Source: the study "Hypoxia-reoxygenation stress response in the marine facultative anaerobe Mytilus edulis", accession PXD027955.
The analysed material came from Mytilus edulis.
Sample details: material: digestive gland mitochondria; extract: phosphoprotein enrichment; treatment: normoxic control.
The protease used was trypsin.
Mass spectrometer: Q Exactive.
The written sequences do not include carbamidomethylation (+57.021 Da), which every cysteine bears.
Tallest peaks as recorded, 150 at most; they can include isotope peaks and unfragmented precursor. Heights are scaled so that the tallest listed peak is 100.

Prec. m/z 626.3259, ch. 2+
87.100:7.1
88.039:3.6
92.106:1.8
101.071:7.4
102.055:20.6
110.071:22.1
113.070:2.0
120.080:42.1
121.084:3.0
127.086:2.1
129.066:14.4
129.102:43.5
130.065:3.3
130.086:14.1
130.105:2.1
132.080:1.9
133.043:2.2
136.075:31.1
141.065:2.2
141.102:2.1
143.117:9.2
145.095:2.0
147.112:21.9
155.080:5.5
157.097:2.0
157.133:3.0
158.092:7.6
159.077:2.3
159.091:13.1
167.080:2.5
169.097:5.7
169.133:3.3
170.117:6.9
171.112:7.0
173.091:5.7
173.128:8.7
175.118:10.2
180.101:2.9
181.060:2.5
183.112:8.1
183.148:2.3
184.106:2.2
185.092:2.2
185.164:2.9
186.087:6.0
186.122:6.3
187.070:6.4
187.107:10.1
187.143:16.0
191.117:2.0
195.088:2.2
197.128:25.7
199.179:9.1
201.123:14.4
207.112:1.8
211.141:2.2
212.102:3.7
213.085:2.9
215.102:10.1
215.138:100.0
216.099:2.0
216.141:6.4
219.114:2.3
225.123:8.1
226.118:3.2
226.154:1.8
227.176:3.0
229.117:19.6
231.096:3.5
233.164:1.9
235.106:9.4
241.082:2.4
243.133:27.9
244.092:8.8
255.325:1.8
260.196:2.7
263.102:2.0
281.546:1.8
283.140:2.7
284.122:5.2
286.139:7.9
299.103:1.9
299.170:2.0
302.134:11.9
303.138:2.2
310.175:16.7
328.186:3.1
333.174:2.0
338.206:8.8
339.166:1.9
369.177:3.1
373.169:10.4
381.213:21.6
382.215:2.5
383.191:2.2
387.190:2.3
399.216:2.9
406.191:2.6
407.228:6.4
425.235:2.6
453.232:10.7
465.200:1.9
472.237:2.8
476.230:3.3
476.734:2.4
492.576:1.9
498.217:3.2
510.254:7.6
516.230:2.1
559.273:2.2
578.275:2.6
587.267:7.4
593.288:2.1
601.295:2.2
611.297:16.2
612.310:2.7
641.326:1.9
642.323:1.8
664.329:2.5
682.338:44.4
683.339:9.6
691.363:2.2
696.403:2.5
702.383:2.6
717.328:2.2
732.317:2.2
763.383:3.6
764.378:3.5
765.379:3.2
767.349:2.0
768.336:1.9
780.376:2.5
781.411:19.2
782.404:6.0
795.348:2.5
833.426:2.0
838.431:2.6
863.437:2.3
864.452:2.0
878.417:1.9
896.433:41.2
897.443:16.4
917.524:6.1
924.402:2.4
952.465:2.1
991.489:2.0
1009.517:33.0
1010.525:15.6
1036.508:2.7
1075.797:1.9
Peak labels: 147.11 [y1 +K], 310.18 [y2 +Y], 381.21 [y3 +A], 510.25 [y4 +E], 611.30 [y5 +T], 682.34 [y6 +A], 781.41 [y7 +V], 896.43 [y8 +D], 1009.52 [y9 +L], 243.13 [b2 +EI], 129.10 [y1-H2O], 130.09 [y1-NH3], 593.29 [y5-H2O], 664.33 [y6-H2O], 878.42 [y8-H2O], 225.12 [b2-H2O], 338.21 [b3-H2O], 453.23 [b4-H2O], 102.06 [a1], 215.14 [a2], 143.12 [VA-CO internal], 145.10 [AT-CO internal], 155.08 [AT-H2O internal], 171.11 [VA internal], 173.09 [AT internal], 187.11 [DV-CO internal], 199.18 [IL-CO internal], 201.12 [LD-CO internal], 207.11 [AY-CO internal], 213.09 [TE-H2O internal], 215.10 [DV internal], 227.18 [IL internal], 229.12 [LD internal], 231.10 [TE internal], 235.11 [AY internal], 284.12 [ATE-H2O internal], 286.14 [DVA internal], 302.13 [ATE internal], 328.19 [LDV internal], 373.17 [ATEA internal], 88.04 [immonium D], 136.08 [immonium Y], 130.11 [y1-H2O+i], 216.14 [a2+i], 303.14 [ATE internal+i], 382.22 [y3+i], 683.34 [y6+i], 897.44 [y8+i], 1010.53 [y9+i]
Possible peptides:
#1 EILDVATEAYK (0.99)
Mods: none | Molecular formula: C56H90N12O20 | Matched intensity: 62% | Bonds covered: 9 of 10 | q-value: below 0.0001 | Taxon: Mytilus edulis | Neutral mass: 1250.637 Da | Stretches of unproven order: E1-I2